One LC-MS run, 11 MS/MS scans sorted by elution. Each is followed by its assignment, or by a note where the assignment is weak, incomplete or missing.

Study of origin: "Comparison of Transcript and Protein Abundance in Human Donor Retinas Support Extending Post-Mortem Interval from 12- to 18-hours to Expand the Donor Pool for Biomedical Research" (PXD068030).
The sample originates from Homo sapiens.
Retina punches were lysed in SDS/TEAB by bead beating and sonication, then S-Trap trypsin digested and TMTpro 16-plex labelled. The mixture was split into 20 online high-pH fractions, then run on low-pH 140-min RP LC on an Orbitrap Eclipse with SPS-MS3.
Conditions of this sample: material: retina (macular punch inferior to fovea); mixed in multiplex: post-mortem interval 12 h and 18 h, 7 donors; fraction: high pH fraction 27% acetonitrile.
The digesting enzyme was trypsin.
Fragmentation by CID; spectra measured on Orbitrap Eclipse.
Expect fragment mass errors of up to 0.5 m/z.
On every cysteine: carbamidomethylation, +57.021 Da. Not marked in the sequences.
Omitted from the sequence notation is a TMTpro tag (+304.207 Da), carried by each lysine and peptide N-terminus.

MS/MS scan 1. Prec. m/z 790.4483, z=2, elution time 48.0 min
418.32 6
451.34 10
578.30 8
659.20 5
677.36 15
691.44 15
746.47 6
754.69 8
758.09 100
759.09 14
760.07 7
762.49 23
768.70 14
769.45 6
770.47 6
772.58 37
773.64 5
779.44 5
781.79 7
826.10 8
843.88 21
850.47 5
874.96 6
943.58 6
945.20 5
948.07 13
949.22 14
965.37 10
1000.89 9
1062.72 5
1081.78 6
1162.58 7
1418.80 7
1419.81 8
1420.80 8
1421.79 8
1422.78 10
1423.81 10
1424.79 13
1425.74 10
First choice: LLQQSGAQQFR [0.90]
Molecular formula: C63[13C]7H115N19[15N]2O20; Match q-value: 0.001; Species: Homo sapiens
Peak assignments:
418.32 6 b1
451.34 10 unknown
578.30 8 y4
659.20 5 unknown
677.36 15 unknown
691.44 15 unknown
746.47 6 unknown
754.69 8 unknown
758.09 100 unknown
759.09 14 unknown
760.07 7 unknown
762.49 23 unknown
768.70 14 unknown
769.45 6 b4-H2O
770.47 6 unknown
772.58 37 unknown
773.64 5 unknown
779.44 5 unknown
781.79 7 unknown
826.10 8 unknown
843.88 21 unknown
850.47 5 unknown
874.96 6 unknown
943.58 6 unknown
945.20 5 unknown
948.07 13 unknown
949.22 14 unknown
965.37 10 unknown
1000.89 9 unknown
1062.72 5 unknown
1081.78 6 unknown
1162.58 7 y10
1418.80 7 unknown
1419.81 8 unknown
1420.80 8 unknown
1421.79 8 unknown
1422.78 10 unknown
1423.81 10 unknown
1424.79 13 unknown
1425.74 10 unknown

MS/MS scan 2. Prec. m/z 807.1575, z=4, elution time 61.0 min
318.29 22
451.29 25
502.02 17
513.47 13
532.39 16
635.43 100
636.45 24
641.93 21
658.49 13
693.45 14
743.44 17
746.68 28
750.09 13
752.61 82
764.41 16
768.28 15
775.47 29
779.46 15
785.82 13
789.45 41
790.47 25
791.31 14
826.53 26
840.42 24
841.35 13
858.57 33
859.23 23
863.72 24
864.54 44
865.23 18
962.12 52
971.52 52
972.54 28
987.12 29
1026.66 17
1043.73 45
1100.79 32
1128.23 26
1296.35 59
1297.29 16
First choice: CVFEMPNENDKLNDM[Oxidation]EPSK [0.90]
Molecular formula: C119[13C]21H224N28[15N]6O45S3; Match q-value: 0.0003; Species: Homo sapiens
Peak assignments:
318.29 22 y3^2
451.29 25 y1
502.02 17 unknown
513.47 13 unknown
532.39 16 unknown
635.43 100 y3
636.45 24 y3 M+1
641.93 21 unknown
658.49 13 unknown
693.45 14 b3-H2O
743.44 17 unknown
746.68 28 unknown
750.09 13 unknown
752.61 82 y14^3
764.41 16 y4
768.28 15 unknown
775.47 29 unknown
779.46 15 unknown
785.82 13 unknown
789.45 41 unknown
790.47 25 unknown
791.31 14 unknown
826.53 26 unknown
840.42 24 b4
841.35 13 b4 M+1
858.57 33 unknown
859.23 23 unknown
863.72 24 unknown
864.54 44 unknown
865.23 18 unknown
962.12 52 unknown
971.52 52 b5
972.54 28 b5 M+1
987.12 29 b11^2
1026.66 17 y6
1043.73 45 b12^2
1100.79 32 b13^2
1128.23 26 y14^2
1296.35 59 b16^2
1297.29 16 unknown

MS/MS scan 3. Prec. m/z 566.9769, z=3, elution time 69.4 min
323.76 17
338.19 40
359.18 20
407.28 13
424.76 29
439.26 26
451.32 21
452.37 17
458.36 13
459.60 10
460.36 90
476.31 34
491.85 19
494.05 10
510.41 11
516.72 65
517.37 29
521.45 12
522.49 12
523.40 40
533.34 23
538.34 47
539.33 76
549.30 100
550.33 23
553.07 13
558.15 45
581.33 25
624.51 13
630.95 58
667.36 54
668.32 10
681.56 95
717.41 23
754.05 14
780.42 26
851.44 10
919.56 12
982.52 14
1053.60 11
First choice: NNIAMALEVTYR [0.99]
Molecular formula: C68[13C]7H124N18[15N]2O22S; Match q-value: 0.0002; Species: Homo sapiens
Peak assignments:
323.76 17 b3^2
338.19 40 y2
359.18 20 unknown
407.28 13 unknown
424.76 29 b5^2
439.26 26 y3
451.32 21 b6-H2O^2
452.37 17 unknown
458.36 13 unknown
459.60 10 unknown
460.36 90 b6^2
476.31 34 unknown
491.85 19 y8^2
494.05 10 unknown
510.41 11 unknown
516.72 65 b7^2
517.37 29 unknown
521.45 12 unknown
522.49 12 unknown
523.40 40 unknown
533.34 23 b2
538.34 47 y4
539.33 76 unknown
549.30 100 unknown
550.33 23 unknown
553.07 13 unknown
558.15 45 unknown
581.33 25 b8^2
624.51 13 unknown
630.95 58 b9^2
667.36 54 y5
668.32 10 y5 M+1
681.56 95 b10^2
717.41 23 b4
754.05 14 b11-H2O^2
780.42 26 y6
851.44 10 y7
919.56 12 b6
982.52 14 y8
1053.60 11 y9

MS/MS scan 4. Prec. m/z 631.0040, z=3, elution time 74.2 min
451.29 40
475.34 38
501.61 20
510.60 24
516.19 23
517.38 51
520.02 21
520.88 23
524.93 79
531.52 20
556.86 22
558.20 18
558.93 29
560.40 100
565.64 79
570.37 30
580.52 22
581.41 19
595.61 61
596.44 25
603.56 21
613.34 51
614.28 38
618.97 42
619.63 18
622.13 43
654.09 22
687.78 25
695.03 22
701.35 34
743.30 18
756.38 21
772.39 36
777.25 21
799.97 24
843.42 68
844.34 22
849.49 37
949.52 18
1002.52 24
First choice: IVIGM[Oxidation]DVAASEFYR [0.99]
Molecular formula: C79[13C]7H136N18[15N]2O25S; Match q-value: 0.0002; Species: Homo sapiens
Peak assignments:
451.29 40 unknown
475.34 38 unknown
501.61 20 unknown
510.60 24 unknown
516.19 23 unknown
517.38 51 b2
520.02 21 unknown
520.88 23 unknown
524.93 79 b7^2
531.52 20 unknown
556.86 22 unknown
558.20 18 unknown
558.93 29 unknown
560.40 100 b8^2
565.64 79 unknown
570.37 30 unknown
580.52 22 unknown
581.41 19 unknown
595.61 61 unknown
596.44 25 unknown
603.56 21 unknown
613.34 51 unknown
614.28 38 y4
618.97 42 unknown
619.63 18 unknown
622.13 43 unknown
654.09 22 unknown
687.78 25 y12^2
695.03 22 b11-H2O^2
701.35 34 y5
743.30 18 unknown
756.38 21 unknown
772.39 36 y6
777.25 21 unknown
799.97 24 unknown
843.42 68 y7
844.34 22 y7 M+1
849.49 37 unknown
949.52 18 b6
1002.52 24 unknown

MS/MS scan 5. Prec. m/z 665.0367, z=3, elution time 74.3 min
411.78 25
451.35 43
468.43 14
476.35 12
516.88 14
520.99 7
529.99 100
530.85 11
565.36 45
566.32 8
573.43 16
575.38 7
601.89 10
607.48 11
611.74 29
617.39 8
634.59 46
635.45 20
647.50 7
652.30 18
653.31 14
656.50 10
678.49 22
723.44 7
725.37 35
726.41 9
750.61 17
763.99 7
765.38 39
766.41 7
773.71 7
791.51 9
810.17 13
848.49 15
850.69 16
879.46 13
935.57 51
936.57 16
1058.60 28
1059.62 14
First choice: DGTFPLPIGESVTVTR [0.90]
Molecular formula: C83[13C]7H146N20[15N]2O28; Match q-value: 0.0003; Species: Homo sapiens
Peak assignments:
411.78 25 b5^2
451.35 43 unknown
468.43 14 b6^2
476.35 12 y4
516.88 14 unknown
520.99 7 y10-H2O^2
529.99 100 y10^2
530.85 11 unknown
565.36 45 unknown
566.32 8 unknown
573.43 16 b8^2
575.38 7 y5
601.89 10 b9^2
607.48 11 unknown
611.74 29 unknown
617.39 8 unknown
634.59 46 y12^2
635.45 20 unknown
647.50 7 unknown
652.30 18 unknown
653.31 14 unknown
656.50 10 unknown
678.49 22 unknown
723.44 7 unknown
725.37 35 b4
726.41 9 b4 M+1
750.61 17 b12-H2O^2 or y14-NH3^2
763.99 7 unknown
765.38 39 unknown
766.41 7 unknown
773.71 7 unknown
791.51 9 y7
810.17 13 b13^2
848.49 15 y8
850.69 16 b14-H2O^2
879.46 13 unknown
935.57 51 b6
936.57 16 b6 M+1
1058.60 28 y10
1059.62 14 y10 M+1

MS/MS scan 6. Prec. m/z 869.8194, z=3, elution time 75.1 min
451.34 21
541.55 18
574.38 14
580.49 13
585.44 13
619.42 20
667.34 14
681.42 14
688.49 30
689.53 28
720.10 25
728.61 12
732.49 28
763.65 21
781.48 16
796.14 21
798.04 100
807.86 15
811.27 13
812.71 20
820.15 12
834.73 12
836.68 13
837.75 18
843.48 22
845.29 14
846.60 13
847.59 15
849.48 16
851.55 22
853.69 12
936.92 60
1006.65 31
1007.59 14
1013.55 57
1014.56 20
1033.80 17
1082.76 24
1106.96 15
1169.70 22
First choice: TPAPQGLLSPTQVPTGLGLDGQR [0.60]
Peak assignments:
451.34 21 unknown
541.55 18 unknown
574.38 14 b3
580.49 13 unknown
585.44 13 unknown
619.42 20 unknown
667.34 14 unknown
681.42 14 unknown
688.49 30 unknown
689.53 28 unknown
720.10 25 y14^2
728.61 12 unknown
732.49 28 unknown
763.65 21 y15^2
781.48 16 b5-H2O
796.14 21 unknown
798.04 100 b13^2
807.86 15 unknown
811.27 13 unknown
812.71 20 unknown
820.15 12 y16^2
834.73 12 unknown
836.68 13 unknown
837.75 18 unknown
843.48 22 unknown
845.29 14 unknown
846.60 13 b14^2
847.59 15 unknown
849.48 16 unknown
851.55 22 unknown
853.69 12 unknown
936.92 60 unknown
1006.65 31 unknown
1007.59 14 unknown
1013.55 57 y10
1014.56 20 y10 M+1
1033.80 17 unknown
1082.76 24 b8
1106.96 15 unknown
1169.70 22 b9

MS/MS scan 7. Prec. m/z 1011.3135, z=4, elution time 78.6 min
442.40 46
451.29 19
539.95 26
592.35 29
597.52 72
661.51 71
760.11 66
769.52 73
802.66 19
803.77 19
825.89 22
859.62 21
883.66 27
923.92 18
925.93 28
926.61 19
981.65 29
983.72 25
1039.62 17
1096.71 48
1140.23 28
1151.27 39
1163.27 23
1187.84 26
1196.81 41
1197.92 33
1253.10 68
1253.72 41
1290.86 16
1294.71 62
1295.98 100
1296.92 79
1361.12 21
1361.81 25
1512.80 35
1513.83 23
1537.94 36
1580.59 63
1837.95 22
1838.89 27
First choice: SAEPLSKPWLEDDDSLLPAEIEDKK [0.99]
Molecular formula: C157[13C]28H297N33[15N]8O57; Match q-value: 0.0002; Species: Homo sapiens
Peak assignments:
442.40 46 y2^2
451.29 19 y1
539.95 26 unknown
592.35 29 b3
597.52 72 unknown
661.51 71 b7^2
760.11 66 unknown
769.52 73 y8^2
802.66 19 b5
803.77 19 unknown
825.89 22 y9^2
859.62 21 b10^2
883.66 27 y2
923.92 18 b11^2
925.93 28 y11^2
926.61 19 unknown
981.65 29 b12^2 or y3-NH3
983.72 25 y12^2
1039.62 17 unknown
1096.71 48 b14^2
1140.23 28 b15^2
1151.27 39 y22^3
1163.27 23 y15^2
1187.84 26 b16-H2O^2
1196.81 41 b16^2
1197.92 33 unknown
1253.10 68 b17^2
1253.72 41 unknown
1290.86 16 unknown
1294.71 62 unknown
1295.98 100 unknown
1296.92 79 unknown
1361.12 21 y18^2
1361.81 25 unknown
1512.80 35 unknown
1513.83 23 unknown
1537.94 36 y8
1580.59 63 b23^2
1837.95 22 unknown
1838.89 27 unknown

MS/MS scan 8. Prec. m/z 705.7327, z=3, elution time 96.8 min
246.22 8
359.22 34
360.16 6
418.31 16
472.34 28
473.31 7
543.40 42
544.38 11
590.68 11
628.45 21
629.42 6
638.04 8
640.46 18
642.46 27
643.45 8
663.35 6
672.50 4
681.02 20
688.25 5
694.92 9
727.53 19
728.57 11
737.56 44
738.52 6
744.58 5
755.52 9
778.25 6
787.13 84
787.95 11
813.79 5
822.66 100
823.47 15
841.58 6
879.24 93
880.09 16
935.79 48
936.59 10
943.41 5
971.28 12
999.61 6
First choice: LPIVNDCDELVAIIAR [0.99]
Molecular formula: C87[13C]7H160N22[15N]2O28S; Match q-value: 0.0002; Species: Homo sapiens
Peak assignments:
246.22 8 y2
359.22 34 y3
360.16 6 y3 M+1
418.31 16 b1
472.34 28 y4
473.31 7 y4 M+1
543.40 42 y5
544.38 11 y5 M+1
590.68 11 unknown
628.45 21 b3
629.42 6 b3 M+1
638.04 8 y11^2
640.46 18 unknown
642.46 27 y6
643.45 8 y6 M+1
663.35 6 unknown
672.50 4 unknown
681.02 20 b9^2
688.25 5 unknown
694.92 9 y12^2
727.53 19 b4
728.57 11 b4 M+1
737.56 44 b10^2 or y7-H2O
738.52 6 unknown
744.58 5 y13^2
755.52 9 y7
778.25 6 unknown
787.13 84 b11^2
787.95 11 unknown
813.79 5 unknown
822.66 100 b12^2
823.47 15 unknown
841.58 6 b5
879.24 93 b13^2
880.09 16 unknown
935.79 48 b14^2
936.59 10 unknown
943.41 5 unknown
971.28 12 b15^2
999.61 6 y9

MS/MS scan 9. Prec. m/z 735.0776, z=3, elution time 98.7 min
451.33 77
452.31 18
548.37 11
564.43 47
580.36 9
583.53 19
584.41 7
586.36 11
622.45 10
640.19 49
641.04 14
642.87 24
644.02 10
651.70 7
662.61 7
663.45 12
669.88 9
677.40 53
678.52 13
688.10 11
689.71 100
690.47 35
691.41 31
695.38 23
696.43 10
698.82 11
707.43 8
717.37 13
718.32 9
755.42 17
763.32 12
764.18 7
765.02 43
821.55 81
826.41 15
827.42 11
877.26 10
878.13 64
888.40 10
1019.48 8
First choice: VYVELQELVMDEK [0.90]
Molecular formula: C87[13C]14H165N17[15N]4O30S; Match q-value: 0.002; Species: Homo sapiens
Peak assignments:
451.33 77 y1
452.31 18 y1 M+1
548.37 11 unknown
564.43 47 unknown
580.36 9 y2
583.53 19 b7^2
584.41 7 unknown
586.36 11 unknown
622.45 10 unknown
640.19 49 b8^2
641.04 14 unknown
642.87 24 unknown
644.02 10 unknown
651.70 7 unknown
662.61 7 unknown
663.45 12 unknown
669.88 9 unknown
677.40 53 unknown
678.52 13 unknown
688.10 11 unknown
689.71 100 b9^2
690.47 35 unknown
691.41 31 unknown
695.38 23 y3
696.43 10 y3 M+1
698.82 11 unknown
707.43 8 unknown
717.37 13 unknown
718.32 9 unknown
755.42 17 unknown
763.32 12 unknown
764.18 7 unknown
765.02 43 unknown
821.55 81 unknown
826.41 15 y4
827.42 11 unknown
877.26 10 b12^2
878.13 64 unknown
888.40 10 unknown
1019.48 8 unknown

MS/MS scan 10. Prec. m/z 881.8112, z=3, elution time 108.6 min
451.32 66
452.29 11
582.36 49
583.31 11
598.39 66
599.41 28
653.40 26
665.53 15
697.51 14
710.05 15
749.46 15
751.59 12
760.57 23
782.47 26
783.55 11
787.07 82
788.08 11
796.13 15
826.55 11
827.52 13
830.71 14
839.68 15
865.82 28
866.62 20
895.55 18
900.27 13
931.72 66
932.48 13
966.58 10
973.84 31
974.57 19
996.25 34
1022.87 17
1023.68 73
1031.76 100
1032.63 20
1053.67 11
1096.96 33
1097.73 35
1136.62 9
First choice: EWLLAEETAATASAIEAMK [0.90]
Molecular formula: C105[13C]14H193N23[15N]4O37S; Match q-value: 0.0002; Species: Homo sapiens
Peak assignments:
451.32 66 y1
452.29 11 y1 M+1
582.36 49 y2
583.31 11 y2 M+1
598.39 66 unknown
599.41 28 unknown
653.40 26 y3
665.53 15 b9-H2O^2
697.51 14 unknown
710.05 15 b10^2
749.46 15 unknown
751.59 12 b11-H2O^2
760.57 23 b11^2
782.47 26 y4
783.55 11 y4 M+1
787.07 82 b12-H2O^2
788.08 11 unknown
796.13 15 b12^2
826.55 11 unknown
827.52 13 unknown
830.71 14 unknown
839.68 15 b13^2
865.82 28 unknown
866.62 20 unknown
895.55 18 y5
900.27 13 unknown
931.72 66 b15^2
932.48 13 unknown
966.58 10 y6
973.84 31 unknown
974.57 19 unknown
996.25 34 b16^2
1022.87 17 unknown
1023.68 73 unknown
1031.76 100 b17^2
1032.63 20 unknown
1053.67 11 y7
1096.96 33 b18^2
1097.73 35 unknown
1136.62 9 unknown

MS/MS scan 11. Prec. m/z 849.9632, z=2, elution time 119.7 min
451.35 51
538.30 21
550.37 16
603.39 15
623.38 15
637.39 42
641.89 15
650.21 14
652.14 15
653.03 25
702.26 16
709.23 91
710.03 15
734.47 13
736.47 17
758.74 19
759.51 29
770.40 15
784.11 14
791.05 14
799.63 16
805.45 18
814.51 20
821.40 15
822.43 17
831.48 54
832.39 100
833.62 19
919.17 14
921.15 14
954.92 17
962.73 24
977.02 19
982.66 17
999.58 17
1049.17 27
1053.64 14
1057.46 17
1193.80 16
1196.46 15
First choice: NNIAMALEVTYR [0.90]
Molecular formula: C68[13C]7H124N18[15N]2O22S; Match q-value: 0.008; Species: Homo sapiens
Peak assignments:
451.35 51 unknown
538.30 21 y4
550.37 16 unknown
603.39 15 unknown
623.38 15 unknown
637.39 42 unknown
641.89 15 unknown
650.21 14 unknown
652.14 15 unknown
653.03 25 unknown
702.26 16 unknown
709.23 91 unknown
710.03 15 unknown
734.47 13 unknown
736.47 17 unknown
758.74 19 unknown
759.51 29 unknown
770.40 15 unknown
784.11 14 unknown
791.05 14 unknown
799.63 16 unknown
805.45 18 unknown
814.51 20 unknown
821.40 15 unknown
822.43 17 unknown
831.48 54 b5-NH3
832.39 100 unknown
833.62 19 unknown
919.17 14 unknown
921.15 14 unknown
954.92 17 unknown
962.73 24 unknown
977.02 19 unknown
982.66 17 y8
999.58 17 unknown
1049.17 27 unknown
1053.64 14 y9
1057.46 17 unknown
1193.80 16 unknown
1196.46 15 unknown